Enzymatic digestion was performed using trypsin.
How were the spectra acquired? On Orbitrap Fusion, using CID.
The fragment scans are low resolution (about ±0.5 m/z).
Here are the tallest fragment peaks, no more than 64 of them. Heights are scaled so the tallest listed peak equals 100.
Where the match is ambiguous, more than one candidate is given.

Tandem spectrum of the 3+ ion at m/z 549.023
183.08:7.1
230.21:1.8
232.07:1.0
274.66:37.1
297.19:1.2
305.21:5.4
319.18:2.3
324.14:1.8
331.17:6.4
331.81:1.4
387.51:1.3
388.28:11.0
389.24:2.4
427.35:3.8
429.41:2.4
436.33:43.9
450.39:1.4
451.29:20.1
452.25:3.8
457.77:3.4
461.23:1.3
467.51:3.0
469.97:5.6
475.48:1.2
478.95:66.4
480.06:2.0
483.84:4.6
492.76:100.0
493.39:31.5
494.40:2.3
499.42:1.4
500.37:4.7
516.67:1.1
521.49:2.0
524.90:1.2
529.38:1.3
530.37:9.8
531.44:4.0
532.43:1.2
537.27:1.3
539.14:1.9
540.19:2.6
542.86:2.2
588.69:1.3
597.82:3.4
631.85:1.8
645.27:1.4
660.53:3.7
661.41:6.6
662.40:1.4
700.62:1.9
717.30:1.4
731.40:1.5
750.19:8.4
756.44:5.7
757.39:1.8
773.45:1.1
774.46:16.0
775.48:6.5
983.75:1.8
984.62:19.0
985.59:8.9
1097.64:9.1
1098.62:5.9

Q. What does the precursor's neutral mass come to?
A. Multiplying (m/z − 1.00728) by 3 gives a neutral mass of 1644.047 Da.

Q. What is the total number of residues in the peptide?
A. Peptide length = 10 residues.

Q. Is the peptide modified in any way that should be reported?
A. Yes, as follows: a TMTpro tag on the N-terminus and a TMTpro tag on K10.

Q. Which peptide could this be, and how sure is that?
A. (tmtpro)-ILEGGPILPK(tmtpro)
ID confidence: secure

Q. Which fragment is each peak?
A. [(274.66, "y2^2"), (436.33, "y5^2 or b6^2"), (451.29, "y1"), (452.25, "y1+i"), (483.84, "b7-H2O^2"), (492.76, "b7^2"), (493.39, "y7^2"), (530.37, "y2-H2O"), (597.82, "b9^2"), (660.53, "b3"), (661.41, "y3"), (662.40, "y3+i"), (774.46, "y4 or b5"), (984.62, "b7"), (1097.64, "b8"), (1098.62, "b8+i")]

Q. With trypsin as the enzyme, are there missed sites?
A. None present.

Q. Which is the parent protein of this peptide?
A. Targeting protein for Xklp2 (TPX2, Q9ULW0), residues 411 to 420.

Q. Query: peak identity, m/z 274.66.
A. The signal at m/z 274.66 is annotated y2^2: the last 2 residues (PK), charge 2+.

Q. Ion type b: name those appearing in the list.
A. b3, b7, b8 and b9.